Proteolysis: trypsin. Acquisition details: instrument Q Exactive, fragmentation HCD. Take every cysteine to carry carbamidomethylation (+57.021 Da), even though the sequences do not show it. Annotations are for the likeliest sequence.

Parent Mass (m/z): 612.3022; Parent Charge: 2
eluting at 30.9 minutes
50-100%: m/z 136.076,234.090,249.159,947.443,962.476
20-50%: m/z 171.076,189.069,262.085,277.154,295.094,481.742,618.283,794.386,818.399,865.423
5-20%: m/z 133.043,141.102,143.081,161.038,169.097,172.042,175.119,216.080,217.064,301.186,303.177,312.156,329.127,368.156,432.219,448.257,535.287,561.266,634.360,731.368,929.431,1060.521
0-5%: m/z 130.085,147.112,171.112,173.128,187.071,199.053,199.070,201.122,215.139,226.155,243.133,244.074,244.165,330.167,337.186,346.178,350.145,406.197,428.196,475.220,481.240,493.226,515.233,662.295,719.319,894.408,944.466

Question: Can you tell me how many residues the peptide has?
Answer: 10 amino acid residues.

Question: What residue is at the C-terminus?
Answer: Arginine [R].

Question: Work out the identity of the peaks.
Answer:
175.119 y1+
303.177 y2+
432.219 y3+
561.266 y4+
618.283 y5+
731.368 y6+
818.399 y7+
947.443 y8+
1060.521 y9+
277.154 b2+
406.197 b3+
493.226 b4+
929.431 y8-H2O+
475.220 b4-H2O+
249.159 a2+
171.112 internal LG
173.128 internal SL-CO
187.071 internal GE
201.122 internal SL
215.139 internal LE-CO
243.133 internal LE
312.156 internal LES-H2O
330.167 internal LES
136.076 Y immonium

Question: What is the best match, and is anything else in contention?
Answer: YLESLGEEQR
How sure: 99%

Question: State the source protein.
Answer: Nucleobindin-1 (Nucb1, Q02819), residues 189 to 198.

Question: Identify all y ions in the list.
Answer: y1, y2, y3, y4, y5, y6, y7, y8 and y9.